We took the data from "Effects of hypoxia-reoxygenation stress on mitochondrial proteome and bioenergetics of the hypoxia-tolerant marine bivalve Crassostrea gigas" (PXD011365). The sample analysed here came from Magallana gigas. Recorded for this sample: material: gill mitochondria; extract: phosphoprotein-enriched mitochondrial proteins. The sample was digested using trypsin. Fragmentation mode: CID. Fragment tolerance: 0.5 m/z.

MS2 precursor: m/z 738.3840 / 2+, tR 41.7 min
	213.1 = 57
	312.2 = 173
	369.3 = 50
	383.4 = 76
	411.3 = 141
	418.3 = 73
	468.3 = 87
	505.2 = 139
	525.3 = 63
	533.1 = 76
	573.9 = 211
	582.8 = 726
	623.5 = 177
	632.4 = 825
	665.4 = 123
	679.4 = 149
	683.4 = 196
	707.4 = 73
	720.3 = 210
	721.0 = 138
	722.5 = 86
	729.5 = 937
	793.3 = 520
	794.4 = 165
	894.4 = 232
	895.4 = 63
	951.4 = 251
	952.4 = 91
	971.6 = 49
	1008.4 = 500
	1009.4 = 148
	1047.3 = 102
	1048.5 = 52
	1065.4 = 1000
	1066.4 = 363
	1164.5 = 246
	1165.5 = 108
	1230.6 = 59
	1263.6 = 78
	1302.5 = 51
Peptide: LVVVGGGTGGC[+71.0371]STAAR
Probability correct: 0.90
Alternative assignments: none in contention
Chemical formula: C60H106N20O21S
Calculated monoisotopic mass: 1474.7562 Da
Mass error: -1.9 ppm
Share of listed intensity explained: 92%
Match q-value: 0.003
Observed mass: 1474.753 Da
Residues whose order the peaks leave open: L1-V2, T13-A14, A15-R16
Peak assignments:
- b2, 213.1
- b3, 312.2
- a4, 383.4
- b4, 411.3
- y4, 418.3
- b5, 468.3
- y5, 505.2
- b6, 525.3
- y12^2, 533.1
- y13-H2O^2, 573.9
- y13^2, 582.8
- y14-H2O^2, 623.5
- y14^2, 632.4
- b8-H2O, 665.4
- y6, 679.4
- b8, 683.4
- b9-H2O, 722.5
- p-H2O^2, 729.5
- y8, 793.3
- y8 13C, 794.4
- y9, 894.4
- y9 13C, 895.4
- y10, 951.4
- y10 13C, 952.4
- b11, 971.6
- y11, 1008.4
- y11 13C, 1009.4
- y12, 1065.4
- y12 13C, 1066.4
- y13, 1164.5
- y13 13C, 1165.5
- b14, 1230.6
- y14, 1263.6